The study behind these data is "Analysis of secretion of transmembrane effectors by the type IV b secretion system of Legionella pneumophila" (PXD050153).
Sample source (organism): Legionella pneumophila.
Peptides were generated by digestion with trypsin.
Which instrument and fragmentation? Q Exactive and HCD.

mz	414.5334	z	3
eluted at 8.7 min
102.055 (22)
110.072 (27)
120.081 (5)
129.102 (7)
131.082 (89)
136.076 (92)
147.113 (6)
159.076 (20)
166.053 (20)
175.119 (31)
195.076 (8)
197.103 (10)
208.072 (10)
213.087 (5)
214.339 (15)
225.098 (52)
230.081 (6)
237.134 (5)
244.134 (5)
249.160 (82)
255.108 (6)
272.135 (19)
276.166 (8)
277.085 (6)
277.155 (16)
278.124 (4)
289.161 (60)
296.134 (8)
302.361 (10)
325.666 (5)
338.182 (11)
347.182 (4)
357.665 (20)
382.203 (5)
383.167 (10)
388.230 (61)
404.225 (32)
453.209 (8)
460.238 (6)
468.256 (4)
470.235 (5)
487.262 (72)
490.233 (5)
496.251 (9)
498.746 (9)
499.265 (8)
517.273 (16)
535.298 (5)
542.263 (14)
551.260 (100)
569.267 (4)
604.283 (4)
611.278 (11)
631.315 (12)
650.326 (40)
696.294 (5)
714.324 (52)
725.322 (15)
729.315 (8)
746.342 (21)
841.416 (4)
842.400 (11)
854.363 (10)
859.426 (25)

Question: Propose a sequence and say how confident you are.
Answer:
1. SASHLDNEVNR (firm)

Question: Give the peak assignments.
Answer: {"imm(E)": 102.06, "imm(H)": 110.07, "a2": 131.08, "b2": 159.08, "y1": 175.12, "y2-NH3": 272.14, "internal ASH-H2O": 278.12, "y2": 289.16, "internal ASH": 296.13, "internal SHL": 338.18, "b4": 383.17, "y3": 388.23, "internal SHLD": 453.21, "a5": 468.26, "y8-NH3++": 490.23, "b5": 496.25, "y8++": 498.75, "y4-H2O": 499.27, "y4": 517.27, "y9++": 542.26, "y10-NH3++": 569.27, "b6": 611.28, "y5": 631.32, "b7": 725.32, "y6-NH3": 729.32, "y6": 746.34, "y7-H2O": 841.42, "y7-NH3": 842.40, "b8": 854.36, "y7": 859.43}

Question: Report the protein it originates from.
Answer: General secretion pathway protein F (gspF, A0AAN5T9X2), residues 349 to 359 (not unique: other genes encoding it, 2).

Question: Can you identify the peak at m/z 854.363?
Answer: m/z 854.363: b8, the first 8 residues (SASHLDNE), charge 1+.

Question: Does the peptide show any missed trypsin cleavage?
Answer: No missed sites.